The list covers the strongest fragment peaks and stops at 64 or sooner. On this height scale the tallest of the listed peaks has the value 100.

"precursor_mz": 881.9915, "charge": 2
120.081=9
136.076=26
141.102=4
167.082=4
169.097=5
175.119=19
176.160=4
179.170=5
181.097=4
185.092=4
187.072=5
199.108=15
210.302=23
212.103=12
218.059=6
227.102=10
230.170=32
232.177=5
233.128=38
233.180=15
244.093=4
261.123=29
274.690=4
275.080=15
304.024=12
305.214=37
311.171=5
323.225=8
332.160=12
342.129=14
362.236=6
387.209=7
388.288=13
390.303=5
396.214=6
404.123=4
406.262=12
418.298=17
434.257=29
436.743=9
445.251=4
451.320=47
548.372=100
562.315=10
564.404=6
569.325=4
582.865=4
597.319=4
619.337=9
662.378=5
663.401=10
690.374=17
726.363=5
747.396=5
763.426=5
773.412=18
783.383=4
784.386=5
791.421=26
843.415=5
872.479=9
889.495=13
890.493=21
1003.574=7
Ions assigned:
451.320  y1 +K(+304.21)
564.404  y2 +L
434.257  b1 +(+304.21)-E
597.319  b2 +Y
726.363  b3 +E
783.383  b4 +G
406.262  a1
569.325  a2
136.076  imm(Y)
305.214  intact tag
Shortlist:
#1 (+304.21)-EYEGLESSLK(+304.21)	99%
PTMs: a TMTpro tag on the N-terminus and a TMTpro tag on K10
Molecular formula: C66[13C]14H129N13[15N]4O26
Share of listed intensity explained: 21%
Cleavages seen: 6 of 9
From protein: Melanoma inhibitory activity protein 2 (Mia2, A0A8I5ZSK4)
Residues: 699-708
Protein's organism: Rattus norvegicus
Order taken from the database: L5-S8

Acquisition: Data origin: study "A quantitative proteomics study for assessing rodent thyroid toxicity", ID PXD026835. Sampled organism(s): Rattus norvegicus. Proteolysis: trypsin. These are HCD spectra acquired on Q Exactive HF.